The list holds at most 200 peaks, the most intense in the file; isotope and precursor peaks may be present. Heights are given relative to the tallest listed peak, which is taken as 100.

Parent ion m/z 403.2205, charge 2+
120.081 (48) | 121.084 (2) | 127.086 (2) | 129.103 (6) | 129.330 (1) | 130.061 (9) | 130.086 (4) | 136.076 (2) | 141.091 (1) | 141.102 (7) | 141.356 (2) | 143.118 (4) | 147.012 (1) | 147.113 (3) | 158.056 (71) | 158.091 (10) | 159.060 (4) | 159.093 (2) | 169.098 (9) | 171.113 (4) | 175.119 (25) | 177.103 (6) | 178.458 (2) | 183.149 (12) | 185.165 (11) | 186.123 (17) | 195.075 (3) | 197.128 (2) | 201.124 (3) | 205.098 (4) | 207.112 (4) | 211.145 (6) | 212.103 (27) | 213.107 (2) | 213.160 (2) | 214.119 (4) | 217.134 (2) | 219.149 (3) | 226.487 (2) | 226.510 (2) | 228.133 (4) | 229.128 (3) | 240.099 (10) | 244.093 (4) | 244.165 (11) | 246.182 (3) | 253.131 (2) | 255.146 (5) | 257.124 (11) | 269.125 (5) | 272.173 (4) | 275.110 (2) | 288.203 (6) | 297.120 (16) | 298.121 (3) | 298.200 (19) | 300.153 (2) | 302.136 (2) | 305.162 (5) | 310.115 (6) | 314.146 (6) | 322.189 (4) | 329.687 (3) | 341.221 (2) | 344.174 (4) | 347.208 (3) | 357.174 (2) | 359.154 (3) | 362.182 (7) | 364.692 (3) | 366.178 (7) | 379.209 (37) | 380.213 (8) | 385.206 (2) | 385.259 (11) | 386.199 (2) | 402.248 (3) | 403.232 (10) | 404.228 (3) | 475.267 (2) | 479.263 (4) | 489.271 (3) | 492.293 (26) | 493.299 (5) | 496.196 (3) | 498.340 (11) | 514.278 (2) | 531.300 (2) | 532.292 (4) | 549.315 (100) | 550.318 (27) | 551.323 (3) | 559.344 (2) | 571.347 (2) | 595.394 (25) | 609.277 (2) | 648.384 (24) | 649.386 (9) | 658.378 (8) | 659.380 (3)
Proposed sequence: (+43.01)-NVGLGFR
Confidence in the match: 0.90
Matched intensity: 60%
Bonds covered: 6 of 6
Precursor neutral mass: 804.426 Da
Interpreted peaks: 175.119 = y1; 322.189 = y2; 379.209 = y3; 492.293 = y4; 549.315 = y5; 648.384 = y6; 158.056 = b1; 257.124 = b2; 314.146 = b3; 158.091 = y1-NH3; 305.162 = y2-NH3; 362.182 = y3-NH3; 475.267 = y4-NH3; 532.292 = y5-NH3; 240.099 = b2-NH3; 297.120 = b3-NH3; 130.061 = a1; 229.128 = a2; 143.118 = GL-CO internal; 171.113 = GL internal; 177.103 = GF-CO internal; 205.098 = GF internal; 228.133 = GLG internal; 120.081 = imm. F; 121.084 = imm. F+i; 159.060 = b1+i; 159.093 = y1-NH3+i; 298.121 = b3-NH3+i; 380.213 = y3+i; 493.299 = y4+i; 550.318 = y5+i; 551.323 = y5+2i; 649.386 = y6+i

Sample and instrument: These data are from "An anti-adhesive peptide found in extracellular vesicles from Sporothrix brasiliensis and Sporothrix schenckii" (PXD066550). The sample analysed here came from Sporothrix sp. EVs lyophilized, bead-lysed in 8 M urea, reduced (DTT), alkylated (iodoacetamide), trypsin-digested, stage-tip desalted; nanoLC C18 90-min gradient on Orbitrap Exploris 480, DDA with HCD. Proteins were subjected to digestion with trypsin. The mass spectrometer used was Orbitrap Exploris 480, with HCD as the fragmentation method.